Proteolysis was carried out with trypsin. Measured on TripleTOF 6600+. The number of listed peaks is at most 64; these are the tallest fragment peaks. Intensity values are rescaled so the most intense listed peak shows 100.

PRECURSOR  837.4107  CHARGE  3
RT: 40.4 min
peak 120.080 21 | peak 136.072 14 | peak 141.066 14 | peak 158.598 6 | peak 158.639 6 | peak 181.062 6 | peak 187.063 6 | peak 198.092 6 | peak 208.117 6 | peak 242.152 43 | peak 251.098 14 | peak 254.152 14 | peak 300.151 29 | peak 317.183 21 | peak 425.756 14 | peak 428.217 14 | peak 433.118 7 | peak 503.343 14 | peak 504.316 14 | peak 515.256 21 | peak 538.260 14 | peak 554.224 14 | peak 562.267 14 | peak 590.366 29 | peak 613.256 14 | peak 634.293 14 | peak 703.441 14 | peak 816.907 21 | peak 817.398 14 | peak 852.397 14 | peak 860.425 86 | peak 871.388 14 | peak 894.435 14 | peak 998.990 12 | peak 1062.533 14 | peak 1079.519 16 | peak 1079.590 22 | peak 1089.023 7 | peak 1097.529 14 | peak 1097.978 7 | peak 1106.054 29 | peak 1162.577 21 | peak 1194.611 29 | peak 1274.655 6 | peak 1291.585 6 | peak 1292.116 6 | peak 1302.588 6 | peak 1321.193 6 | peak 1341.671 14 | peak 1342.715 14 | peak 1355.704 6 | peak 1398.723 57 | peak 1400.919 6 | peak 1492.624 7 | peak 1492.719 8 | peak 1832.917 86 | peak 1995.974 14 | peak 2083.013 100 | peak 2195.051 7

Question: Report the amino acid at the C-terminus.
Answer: That is arginine (R).

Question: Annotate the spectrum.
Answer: y(5) = 590.366, y(6) = 703.441, y(7)^2+ = 425.756, y(9) = 1079.590, y(10) = 1194.611, y(11) = 1341.671, y(12) = 1398.723, y(14)^2+ = 816.907, y(15)^2+ = 860.425, y(16) = 1832.917, y(17) = 1995.974, y(18) = 2083.013, y(19)^2+ = 1106.054, y(20)^2+ = 1162.577, b(3) = 300.151, b(4) = 428.217, b(5) = 515.256, y(19)-NH3^2+ = 1097.529, int(LQ) = 242.152, Imm-F = 120.080

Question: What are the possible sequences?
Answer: ADLQSYLSSFGFDNDFLSSLKR
Confidence in the match: 0.99